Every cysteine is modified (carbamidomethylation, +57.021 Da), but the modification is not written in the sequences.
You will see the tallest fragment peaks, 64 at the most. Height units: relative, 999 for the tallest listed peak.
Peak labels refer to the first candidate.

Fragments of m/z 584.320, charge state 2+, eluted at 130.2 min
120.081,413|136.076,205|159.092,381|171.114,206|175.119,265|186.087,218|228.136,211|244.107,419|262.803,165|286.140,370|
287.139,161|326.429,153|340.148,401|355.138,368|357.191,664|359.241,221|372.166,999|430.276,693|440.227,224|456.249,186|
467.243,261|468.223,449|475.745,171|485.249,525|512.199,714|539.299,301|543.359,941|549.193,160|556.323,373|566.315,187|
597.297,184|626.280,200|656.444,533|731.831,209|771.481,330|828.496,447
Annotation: 175.119 is y1, 359.241 is y3, 430.276 is y4, 543.359 is y5, 656.444 is y6, 771.481 is y7, 828.496 is y8, 340.148 is b3, 512.199 is b5, 286.140 is int DLG
ID: [Gln->pyro-Glu]-QDLGDILALAR, probability 65%; or [Gln->pyro-Glu]-QDLGDLLALAR, probability 30%
These differ only by I and L, which have the same mass.

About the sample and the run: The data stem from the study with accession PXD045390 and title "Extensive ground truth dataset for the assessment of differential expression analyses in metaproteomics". Digest: trypsin. Spectra from Orbitrap Exploris 480, fragmentation method HCD.